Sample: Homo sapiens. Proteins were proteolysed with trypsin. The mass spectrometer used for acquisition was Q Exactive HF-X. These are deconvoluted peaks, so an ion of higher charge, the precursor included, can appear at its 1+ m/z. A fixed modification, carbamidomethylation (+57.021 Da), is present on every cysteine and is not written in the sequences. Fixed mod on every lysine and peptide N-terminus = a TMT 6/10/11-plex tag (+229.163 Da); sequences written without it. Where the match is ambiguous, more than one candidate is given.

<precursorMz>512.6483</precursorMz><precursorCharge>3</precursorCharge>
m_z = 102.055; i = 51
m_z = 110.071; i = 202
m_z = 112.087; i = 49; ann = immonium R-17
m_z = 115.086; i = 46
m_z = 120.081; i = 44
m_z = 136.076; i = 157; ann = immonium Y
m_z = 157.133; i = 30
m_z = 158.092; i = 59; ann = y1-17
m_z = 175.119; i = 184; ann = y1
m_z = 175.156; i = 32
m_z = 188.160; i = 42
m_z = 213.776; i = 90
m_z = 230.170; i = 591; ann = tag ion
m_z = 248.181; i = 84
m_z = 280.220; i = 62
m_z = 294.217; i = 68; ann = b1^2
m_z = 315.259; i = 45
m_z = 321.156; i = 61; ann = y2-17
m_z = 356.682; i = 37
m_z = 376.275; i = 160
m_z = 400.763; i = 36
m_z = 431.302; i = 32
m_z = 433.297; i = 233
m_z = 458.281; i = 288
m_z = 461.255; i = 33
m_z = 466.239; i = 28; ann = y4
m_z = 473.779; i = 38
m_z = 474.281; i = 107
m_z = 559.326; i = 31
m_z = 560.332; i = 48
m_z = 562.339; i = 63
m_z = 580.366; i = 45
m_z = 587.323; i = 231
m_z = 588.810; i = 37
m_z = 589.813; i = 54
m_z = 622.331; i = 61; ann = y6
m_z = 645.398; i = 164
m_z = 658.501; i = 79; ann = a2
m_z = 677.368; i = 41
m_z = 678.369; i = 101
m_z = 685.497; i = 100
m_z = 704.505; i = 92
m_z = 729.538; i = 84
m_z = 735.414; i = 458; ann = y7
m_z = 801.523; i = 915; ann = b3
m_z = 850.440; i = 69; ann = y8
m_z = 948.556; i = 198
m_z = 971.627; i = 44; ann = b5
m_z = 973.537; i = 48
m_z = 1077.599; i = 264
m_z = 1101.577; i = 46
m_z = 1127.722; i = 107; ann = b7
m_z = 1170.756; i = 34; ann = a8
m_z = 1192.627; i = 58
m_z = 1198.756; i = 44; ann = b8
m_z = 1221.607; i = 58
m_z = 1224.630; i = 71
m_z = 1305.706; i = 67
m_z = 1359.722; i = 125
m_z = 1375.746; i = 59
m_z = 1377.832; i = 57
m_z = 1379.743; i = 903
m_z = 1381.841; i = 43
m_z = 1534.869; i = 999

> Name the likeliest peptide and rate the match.
KVN(deam)LGVGAYR (confident)

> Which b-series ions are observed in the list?
b1, b3, b5, b7 and b8.